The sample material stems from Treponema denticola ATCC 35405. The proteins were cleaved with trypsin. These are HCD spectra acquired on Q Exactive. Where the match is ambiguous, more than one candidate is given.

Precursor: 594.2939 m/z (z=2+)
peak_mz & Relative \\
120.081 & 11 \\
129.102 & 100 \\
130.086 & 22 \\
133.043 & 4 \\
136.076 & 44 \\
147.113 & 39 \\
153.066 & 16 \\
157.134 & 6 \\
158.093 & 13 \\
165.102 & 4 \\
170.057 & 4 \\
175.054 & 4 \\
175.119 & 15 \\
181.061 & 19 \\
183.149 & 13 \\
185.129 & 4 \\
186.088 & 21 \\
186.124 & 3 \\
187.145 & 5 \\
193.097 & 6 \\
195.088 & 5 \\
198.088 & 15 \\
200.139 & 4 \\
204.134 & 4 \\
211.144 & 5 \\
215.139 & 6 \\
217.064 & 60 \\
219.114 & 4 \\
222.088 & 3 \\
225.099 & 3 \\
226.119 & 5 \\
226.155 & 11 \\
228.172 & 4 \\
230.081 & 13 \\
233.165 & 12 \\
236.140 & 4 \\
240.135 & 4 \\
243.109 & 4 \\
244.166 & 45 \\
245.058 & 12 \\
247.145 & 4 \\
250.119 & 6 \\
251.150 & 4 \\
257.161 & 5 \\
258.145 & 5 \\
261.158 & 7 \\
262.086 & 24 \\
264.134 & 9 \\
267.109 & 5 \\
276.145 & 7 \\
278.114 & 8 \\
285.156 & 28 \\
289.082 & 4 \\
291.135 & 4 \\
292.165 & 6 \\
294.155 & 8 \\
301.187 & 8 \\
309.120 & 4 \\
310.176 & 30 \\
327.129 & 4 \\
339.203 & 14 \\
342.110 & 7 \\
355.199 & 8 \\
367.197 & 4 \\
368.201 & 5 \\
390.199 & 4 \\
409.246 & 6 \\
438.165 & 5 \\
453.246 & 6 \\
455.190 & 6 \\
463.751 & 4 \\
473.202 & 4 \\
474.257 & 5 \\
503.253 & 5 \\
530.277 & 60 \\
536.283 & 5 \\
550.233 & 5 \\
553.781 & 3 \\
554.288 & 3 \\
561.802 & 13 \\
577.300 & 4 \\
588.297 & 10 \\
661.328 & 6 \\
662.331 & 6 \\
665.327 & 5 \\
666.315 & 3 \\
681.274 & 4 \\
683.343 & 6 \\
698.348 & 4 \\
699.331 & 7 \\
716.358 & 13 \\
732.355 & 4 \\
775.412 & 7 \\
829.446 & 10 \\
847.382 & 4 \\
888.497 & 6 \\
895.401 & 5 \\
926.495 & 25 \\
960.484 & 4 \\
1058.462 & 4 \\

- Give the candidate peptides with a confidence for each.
  1) M[Oxidation]NPLQNTEPK - highly likely

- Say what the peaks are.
  147.113: y1, 244.166: y2, 474.257: y4, 588.297: y5, 716.358: y6, 829.446: y7, 926.495: y8, 463.751: y8(2+), 262.086: b2, 129.102: y1-H2O, 130.086: y1-NH3, 226.155: y2-H2O, 355.199: y3-H2O, 698.348: y6-H2O, 699.331: y6-NH3, 198.088: b2-CH4SO, 245.058: b2-NH3, 342.110: b3-NH3, 536.283: b5-CH4SO, 339.203: internal PLQ, 453.246: internal NPLQ, 473.202: internal QNTE